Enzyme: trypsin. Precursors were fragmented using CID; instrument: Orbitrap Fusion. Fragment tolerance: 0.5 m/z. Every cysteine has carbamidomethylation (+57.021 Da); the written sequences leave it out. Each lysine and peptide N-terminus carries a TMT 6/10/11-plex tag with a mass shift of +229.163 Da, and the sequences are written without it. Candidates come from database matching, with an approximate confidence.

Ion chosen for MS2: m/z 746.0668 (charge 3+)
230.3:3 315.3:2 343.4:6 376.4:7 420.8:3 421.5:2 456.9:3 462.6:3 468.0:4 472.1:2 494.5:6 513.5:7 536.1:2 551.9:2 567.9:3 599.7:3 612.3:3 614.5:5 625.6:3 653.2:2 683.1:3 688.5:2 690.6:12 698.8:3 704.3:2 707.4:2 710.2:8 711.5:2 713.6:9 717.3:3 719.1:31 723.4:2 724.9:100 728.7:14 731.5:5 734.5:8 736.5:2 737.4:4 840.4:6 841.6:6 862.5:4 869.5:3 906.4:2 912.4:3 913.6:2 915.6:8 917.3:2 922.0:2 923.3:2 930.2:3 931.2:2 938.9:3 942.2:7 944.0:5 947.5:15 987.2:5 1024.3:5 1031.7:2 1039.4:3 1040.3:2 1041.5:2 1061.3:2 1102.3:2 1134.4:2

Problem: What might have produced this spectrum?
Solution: {"LPTAEVM(ox)FCTLNTHK": "confident"}

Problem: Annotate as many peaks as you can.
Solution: {"y14^2": 947.5, "y4": 728.7, "a5": 713.6, "y1": 376.4, "y5": 841.6, "b1": 343.4, "b7^2": 494.5, "y3": 614.5, "b13^2": 862.5, "y8^2": 625.6, "b8^2": 567.9}

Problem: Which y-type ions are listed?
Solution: y1, y3, y4, y5, y8 and y14.

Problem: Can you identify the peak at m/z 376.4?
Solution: The peak at m/z 376.4 belongs to y1, i.e. the last residue (K), charge 1+.